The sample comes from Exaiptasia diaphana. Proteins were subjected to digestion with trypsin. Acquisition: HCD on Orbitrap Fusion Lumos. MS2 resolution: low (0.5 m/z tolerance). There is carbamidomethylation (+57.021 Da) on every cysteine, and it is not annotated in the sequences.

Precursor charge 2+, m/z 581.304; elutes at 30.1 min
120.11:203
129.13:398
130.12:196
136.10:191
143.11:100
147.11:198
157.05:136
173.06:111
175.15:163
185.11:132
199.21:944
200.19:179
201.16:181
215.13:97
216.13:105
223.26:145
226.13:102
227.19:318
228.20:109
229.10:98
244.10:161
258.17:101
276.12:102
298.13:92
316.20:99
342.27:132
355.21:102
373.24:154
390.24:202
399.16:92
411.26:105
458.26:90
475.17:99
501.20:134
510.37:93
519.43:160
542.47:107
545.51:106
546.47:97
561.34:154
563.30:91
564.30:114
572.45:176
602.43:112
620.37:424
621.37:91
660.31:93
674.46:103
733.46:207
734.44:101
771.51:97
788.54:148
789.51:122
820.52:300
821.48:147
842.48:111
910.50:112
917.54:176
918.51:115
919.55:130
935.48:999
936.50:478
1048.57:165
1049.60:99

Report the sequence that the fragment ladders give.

The 2+ precursor ion, m/z 581.304, has neutral mass 1160.593 Da.

y fragments, read from the C-terminus, starting with one water and one proton (19.018):
y1 147.11: +128.09 = K/Q
y2 276.12: +129.01 = E
y3 390.24: +114.12 = N
y4 519.43: +129.19 = E
y5 620.37: +100.94 = T
y6 733.46: +113.09 = L/I
y7 820.52: +87.06 = S
y8 935.48: +114.96 = D
y9 1048.57: +113.09 = L/I
How far from the last y ion to MH+? 113.03 = L/I

b fragments, read from the N-terminus, starting with one proton (1.007):
b2 227.19: +226.18 = perhaps E + P, or L/I + L/I (order unknown)
b3 342.27: +115.08 = D
b5 542.47: +200.20 = perhaps A + E, or L/I + S, or T + V (order unknown)

Matched to LLDSITENEK, 1160.592 Da calc. The masses do not tell L from I or K from Q, so that choice is not read from the ladders.

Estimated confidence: 0.99
Peak assignments: y1-H2O 129.13; y1 147.11; a2 199.21; b2 227.19; y2-H2O 258.17; y2 276.12; b3 342.27; y3-NH3 373.24; y3 390.24; b4-H2O 411.26; y4 519.43; b5 542.47; parent-H2O^2 572.45; y5 620.37; y5 isotope 621.37; y6 733.46; y6 isotope 734.44; y7 820.52; y7 isotope 821.48; y8 935.48; y8 isotope 936.50; y9 1048.57; y9 isotope 1049.60